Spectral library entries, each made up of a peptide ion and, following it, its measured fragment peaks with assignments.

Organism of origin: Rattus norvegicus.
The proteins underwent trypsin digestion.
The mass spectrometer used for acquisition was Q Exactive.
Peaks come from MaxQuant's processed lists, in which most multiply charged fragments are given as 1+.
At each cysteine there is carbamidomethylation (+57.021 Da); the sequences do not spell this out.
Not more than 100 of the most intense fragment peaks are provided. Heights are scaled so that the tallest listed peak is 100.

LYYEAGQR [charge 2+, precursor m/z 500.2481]
1. 70.066 (21.7)
2. 72.081 (9.0)
3. 74.061 (3.7)
4. 76.049 (3.0)
5. 84.044 (3.0) "immonium E-H2O"
6. 84.081 (9.1)
7. 86.097 (41.7) "immonium L/I"
8. 88.040 (3.9)
9. 101.071 (3.3) "immonium Q"
10. 110.071 (10.7)
11. 112.087 (3.8) "immonium R-NH3"
12. 115.087 (4.0)
13. 116.070 (3.5)
14. 120.081 (26.4)
15. 129.102 (10.1)
16. 136.076 (100.0) "immonium Y"
17. 158.092 (5.2) "y(1)-NH3"
18. 165.349 (3.9)
19. 175.119 (23.0) "y(1)"
20. 181.667 (3.6)
21. 184.072 (8.8)
22. 192.650 (3.2)
23. 195.041 (3.8)
24. 199.108 (3.2)
25. 212.068 (4.5)
26. 248.126 (5.0)
27. 249.159 (32.0) "a(2)"
28. 257.162 (4.4)
29. 261.156 (4.4)
30. 271.176 (4.9)
31. 273.033 (19.8)
32. 275.125 (12.0)
33. 277.153 (4.5) "b(2)"
34. 286.150 (3.9) "y(2)-NH3"
35. 288.200 (6.7)
36. 293.112 (4.3) "int YE"
37. 314.135 (5.7)
38. 345.076 (3.7)
39. 376.170 (4.6)
40. 431.235 (14.1) "y(4)"
41. 531.288 (5.8)
42. 544.285 (9.3)
43. 560.280 (19.9) "y(5)"
44. 611.579 (4.0)
45. 723.340 (41.1) "y(6)"
46. 886.400 (7.1) "y(7)"
47. 998.429 (18.3)
Confidence in the match: 99%

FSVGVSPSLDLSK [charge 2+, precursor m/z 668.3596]
1. 101.071 (8.2)
2. 102.055 (5.7)
3. 103.054 (3.9)
4. 109.657 (2.6)
5. 110.071 (8.7)
6. 115.086 (2.6)
7. 119.081 (5.5)
8. 120.081 (100.0) "immonium F"
9. 129.102 (24.3) "y(1)-H2O"
10. 130.086 (7.3) "y(1)-NH3"
11. 133.043 (5.1)
12. 136.076 (15.7)
13. 147.112 (11.7) "y(1)"
14. 149.045 (3.1)
15. 157.097 (14.8) "int VG"
16. 159.092 (6.5)
17. 159.113 (14.0) "int SV-CO"
18. 162.091 (10.0)
19. 167.055 (10.7)
20. 167.081 (2.8) "int SP-H2O"
21. 173.128 (5.2) "int SL-CO"
22. 175.119 (12.7)
23. 177.888 (2.6)
24. 179.117 (8.9)
25. 183.112 (3.9) "int SL-H2O"
26. 183.148 (4.5)
27. 185.092 (8.8) "int SP"
28. 187.108 (12.9) "int SV"
29. 197.129 (4.6)
30. 199.108 (3.6)
31. 201.123 (9.3) "int SL"
32. 205.134 (5.5)
33. 207.112 (32.5) "a(2)"
34. 212.103 (2.5)
35. 216.097 (5.3)
36. 217.097 (22.2) "b(2)-H2O"
37. 217.357 (4.0)
38. 225.041 (7.4)
39. 226.117 (5.8) "int SVG-H2O"
40. 229.117 (5.5) "int LD"
41. 230.116 (3.1)
42. 234.145 (12.5) "y(2)"
43. 235.107 (31.5) "b(2)"
44. 239.094 (9.5)
45. 244.093 (3.1)
46. 244.128 (16.9) "int SVG"
47. 261.160 (5.6)
48. 274.119 (6.4)
49. 280.164 (7.0) "int PSL-H2O"
50. 285.008 (10.4)
51. 289.153 (6.6)
52. 298.176 (5.4) "int PSL"
53. 315.203 (6.3)
54. 316.163 (13.7) "b(3)-H2O"
55. 343.195 (6.1) "int SVGV"
56. 347.228 (16.7) "y(3)"
57. 355.070 (6.4)
58. 356.069 (7.4)
59. 359.026 (86.6)
60. 368.231 (10.2)
61. 373.186 (6.5) "b(4)-H2O"
62. 380.214 (5.8) "y(7)^2"
63. 391.195 (8.0) "b(4)"
64. 395.193 (5.6)
65. 413.203 (33.2) "int PSLD"
66. 414.722 (3.1) "y(8)-H2O^2"
67. 430.088 (4.0)
68. 445.245 (4.0)
69. 462.258 (16.9) "y(4)"
70. 482.223 (3.2)
71. 497.311 (5.6)
72. 498.302 (4.0)
73. 500.235 (19.4)
74. 526.282 (8.8) "int PSLDL"
75. 531.287 (5.5)
76. 549.290 (3.3)
77. 575.336 (7.4) "y(5)"
78. 582.362 (7.0)
79. 595.310 (7.3)
80. 613.319 (6.5) "int PSLDLS"
81. 635.828 (5.7)
82. 644.365 (7.6) "y(6)-H2O"
83. 656.332 (4.0) "b(7)-H2O"
84. 662.370 (6.6) "y(6)"
85. 741.406 (5.1) "y(7)-H2O"
86. 759.423 (58.3) "y(7)"
87. 828.445 (6.4) "y(8)-H2O"
88. 846.456 (75.6) "y(8)"
89. 945.511 (11.0) "y(9)"
90. 975.469 (3.2)
91. 1002.548 (38.5) "y(10)"
92. 1003.538 (11.4)
93. 1101.598 (9.5) "y(11)"
94. 1196.969 (3.4)
Confidence in the match: 99%

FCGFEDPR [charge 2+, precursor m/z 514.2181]
1. 72.081 (5.8)
2. 84.045 (4.0) "immonium E-H2O"
3. 86.097 (25.0)
4. 87.055 (2.7)
5. 101.072 (2.2)
6. 103.054 (2.6)
7. 104.289 (2.1)
8. 106.324 (1.8)
9. 110.071 (13.8)
10. 112.087 (5.3) "immonium R-NH3"
11. 113.070 (3.0)
12. 115.087 (3.2)
13. 116.070 (2.7)
14. 120.081 (73.2) "immonium F"
15. 129.103 (2.5)
16. 130.065 (2.5)
17. 133.042 (3.3) "immonium C(cam)"
18. 135.600 (2.1)
19. 136.076 (7.4)
20. 141.102 (4.1)
21. 143.118 (3.0)
22. 158.092 (4.2) "y(1)-NH3"
23. 159.092 (4.2)
24. 165.102 (24.6)
25. 175.118 (22.4) "y(1)"
26. 177.102 (3.8)
27. 179.118 (3.0)
28. 191.117 (6.9)
29. 195.111 (2.5)
30. 200.638 (2.1)
31. 221.128 (18.2)
32. 231.151 (2.6)
33. 232.748 (2.6)
34. 254.158 (2.6)
35. 255.145 (6.0) "y(2)-NH3"
36. 257.164 (3.7)
37. 258.168 (4.0)
38. 272.171 (100.0) "y(2)"
39. 274.117 (7.2)
40. 280.108 (3.1) "a(2)"
41. 288.202 (5.7)
42. 291.078 (2.6)
43. 308.105 (4.2) "b(2)"
44. 329.882 (3.0)
45. 365.125 (4.7) "b(3)"
46. 386.877 (2.8)
47. 399.233 (3.4)
48. 446.821 (3.0)
49. 576.312 (3.7)
50. 619.775 (2.6)
51. 720.329 (5.7) "y(6)"
52. 778.412 (3.5)
53. 922.666 (2.7)
Confidence in the match: 90%

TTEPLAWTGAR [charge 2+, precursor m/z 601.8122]
1. 84.045 (20.7) "immonium E-H2O"
2. 84.081 (33.1)
3. 86.060 (7.3)
4. 86.097 (56.0) "immonium L/I"
5. 101.071 (8.0)
6. 102.055 (38.4) "immonium E"
7. 110.071 (6.6)
8. 112.825 (4.1)
9. 114.054 (11.7)
10. 115.087 (5.4)
11. 120.080 (28.9)
12. 128.872 (4.2)
13. 129.102 (26.1)
14. 130.086 (33.7)
15. 136.075 (4.6)
16. 141.065 (12.9) "int TG-H2O"
17. 141.102 (5.5)
18. 147.112 (16.4)
19. 149.022 (6.2)
20. 157.096 (4.9)
21. 159.075 (5.2) "int TG"
22. 167.080 (4.7)
23. 169.095 (7.4)
24. 169.133 (5.7)
25. 175.106 (9.9) "a(2)"
26. 175.118 (12.5) "y(1)"
27. 180.313 (4.1)
28. 181.097 (5.4)
29. 183.149 (20.8) "int PL-CO"
30. 185.091 (58.7) "b(2)-H2O"
31. 186.122 (4.7)
32. 187.106 (5.8)
33. 201.122 (7.4)
34. 203.102 (15.9) "b(2)"
35. 204.133 (27.3)
36. 211.142 (13.6) "int PL"
37. 213.086 (8.1)
38. 217.309 (6.3)
39. 228.133 (5.4)
40. 282.178 (11.0) "int PLA"
41. 288.202 (6.5)
42. 303.176 (10.7) "y(3)"
43. 314.132 (9.0) "b(3)-H2O"
44. 341.217 (5.8)
45. 351.201 (6.5)
46. 404.222 (23.6) "y(4)"
47. 436.240 (6.2) "y(8)^2"
48. 590.306 (31.3) "y(5)"
49. 621.971 (6.2)
50. 633.295 (4.7)
51. 661.337 (53.7) "y(6)"
52. 702.338 (7.8)
53. 774.420 (25.7) "y(7)"
54. 794.859 (5.8)
55. 823.341 (9.7)
56. 831.370 (7.2)
57. 851.333 (15.4)
58. 852.358 (6.2)
59. 871.476 (100.0) "y(8)"
60. 942.415 (6.4)
61. 970.406 (8.5)
62. 1000.515 (9.3) "y(9)"
63. 1027.423 (5.8)
64. 1088.467 (6.3)
65. 1174.392 (5.0)
Confidence in the match: 99%